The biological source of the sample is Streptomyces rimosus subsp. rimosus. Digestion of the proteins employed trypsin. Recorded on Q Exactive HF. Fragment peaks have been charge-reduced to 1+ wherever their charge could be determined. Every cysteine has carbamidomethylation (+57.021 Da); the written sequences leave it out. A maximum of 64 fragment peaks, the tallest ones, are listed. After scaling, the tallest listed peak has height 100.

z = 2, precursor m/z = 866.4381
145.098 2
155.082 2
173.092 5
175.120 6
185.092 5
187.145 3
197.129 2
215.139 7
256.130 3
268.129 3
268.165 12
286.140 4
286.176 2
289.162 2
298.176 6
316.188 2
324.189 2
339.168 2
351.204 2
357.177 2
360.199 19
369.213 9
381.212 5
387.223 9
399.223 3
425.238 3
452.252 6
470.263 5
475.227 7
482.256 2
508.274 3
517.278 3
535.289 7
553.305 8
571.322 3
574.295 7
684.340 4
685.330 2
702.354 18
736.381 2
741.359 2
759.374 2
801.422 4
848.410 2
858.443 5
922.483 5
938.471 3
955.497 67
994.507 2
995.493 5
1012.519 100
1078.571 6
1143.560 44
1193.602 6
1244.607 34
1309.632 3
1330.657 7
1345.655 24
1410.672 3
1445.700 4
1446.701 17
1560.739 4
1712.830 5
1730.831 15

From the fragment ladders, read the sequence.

The precursor ion at m/z 866.4381 carries charge 2+, so its neutral mass is 1730.862 Da.

Series: y; read from: C-terminus; start: water plus a proton (19.018):
y1 175.120: +156.102 = R
y2 289.162: +114.042 = N
y3 360.199: +71.037 = A
y4 475.227: +115.028 = D
y5 574.295: +99.068 = V
y6 702.354: +128.059 = Q
y7 801.422: +99.068 = V
y8 858.443: +57.021 = G
y9 955.497: +97.054 = P
y10 1012.519: +57.022 = G
y11 1143.560: +131.041 = M
y12 1244.607: +101.047 = T
y13 1345.655: +101.048 = T
y14 1446.701: +101.046 = T
Remainder from the last y ion to MH+: 285.17 = a stretch of undetermined residues

The b-ion series, read from the N-terminus, with a start of 1.007 (one proton):
b2 173.092: +172.085 = a gap (could be A + T, in either order)
b3 286.176: +113.084 = L/I
b4 387.223: +101.047 = T

Result: [172.085 Da]LTTTMGPGVQVDANR, incomplete where a mass is shown. L = Leu or Ile.

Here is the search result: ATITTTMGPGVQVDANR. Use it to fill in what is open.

172.085 Da is AT, whose residues add up to 172.085.
Peptide mass: 1730.862 Da (calculated).

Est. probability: 99%
Peak annotations:
175.120,y(1) +R
289.162,y(2) +N
360.199,y(3) +A
475.227,y(4) +D
574.295,y(5) +V
702.354,y(6) +Q
801.422,y(7) +V
858.443,y(8) +G
955.497,y(9) +P
1012.519,y(10) +G
1143.560,y(11) +M
1244.607,y(12) +T
1345.655,y(13) +T
1446.701,y(14) +T
173.092,b(2) +AT
286.176,b(3) +I
387.223,b(4) +T
684.340,y(6)-18
685.330,y(6)-17
938.471,y(9)-17
994.507,y(10)-18
995.493,y(10)-17
155.082,b(2)-18
268.165,b(3)-18
369.213,b(4)-18
470.263,b(5)-18
759.374,b(8)-18
145.098,a(2)
187.145,internal-TI-28
197.129,internal-TI-18
215.139,internal-TI
286.140,internal-VDA
298.176,internal-TIT-18
316.188,internal-TIT